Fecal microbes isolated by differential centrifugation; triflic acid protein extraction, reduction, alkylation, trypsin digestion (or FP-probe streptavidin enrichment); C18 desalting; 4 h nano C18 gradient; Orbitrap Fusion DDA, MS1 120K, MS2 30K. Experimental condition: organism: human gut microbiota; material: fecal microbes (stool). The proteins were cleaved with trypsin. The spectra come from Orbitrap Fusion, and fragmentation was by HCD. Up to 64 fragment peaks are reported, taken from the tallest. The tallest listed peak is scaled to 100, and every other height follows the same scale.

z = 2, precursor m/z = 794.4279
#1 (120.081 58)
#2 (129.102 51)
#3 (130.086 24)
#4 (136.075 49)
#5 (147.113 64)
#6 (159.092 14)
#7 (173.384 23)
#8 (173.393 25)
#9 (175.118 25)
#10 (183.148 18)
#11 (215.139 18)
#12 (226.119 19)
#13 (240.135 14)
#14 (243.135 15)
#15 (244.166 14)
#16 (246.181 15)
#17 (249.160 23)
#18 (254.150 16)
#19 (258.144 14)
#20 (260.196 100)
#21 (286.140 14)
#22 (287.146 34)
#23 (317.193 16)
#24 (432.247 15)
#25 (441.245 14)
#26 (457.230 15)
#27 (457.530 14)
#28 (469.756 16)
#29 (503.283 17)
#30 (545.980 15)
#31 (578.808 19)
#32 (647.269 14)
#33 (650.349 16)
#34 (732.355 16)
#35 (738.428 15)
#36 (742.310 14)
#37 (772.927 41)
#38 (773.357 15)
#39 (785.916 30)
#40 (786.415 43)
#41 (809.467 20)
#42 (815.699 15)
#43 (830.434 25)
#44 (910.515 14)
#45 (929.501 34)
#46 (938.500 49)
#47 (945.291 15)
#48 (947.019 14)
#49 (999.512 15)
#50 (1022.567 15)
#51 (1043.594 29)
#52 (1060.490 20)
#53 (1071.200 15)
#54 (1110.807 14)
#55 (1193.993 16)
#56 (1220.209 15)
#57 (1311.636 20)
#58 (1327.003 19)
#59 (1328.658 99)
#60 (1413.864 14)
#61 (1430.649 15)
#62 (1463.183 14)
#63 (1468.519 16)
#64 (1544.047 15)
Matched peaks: y1 (147.11); y2 (260.20); y4 (432.25); y5 (503.28); y6 (650.35); b2 (287.15); b6 (738.43); b7 (809.47); b8 (938.50); b8 2+ (469.76); b10 2+ (578.81); b12 (1328.66); y1-H2O (129.10); y1-NH3 (130.09); b12-NH3 (1311.64); a8 (910.52); precursor-NH3 2+ (785.92); internal-GDI (286.14); imm. F (120.08); precursor-NH3 2+ M+1 (786.42)
Rank 1: [Carbamyl]-SRPQLLAEFAGDIK
Match probability: 65%
Alternative assignments: none close
Precursor neutral mass: 1586.841 Da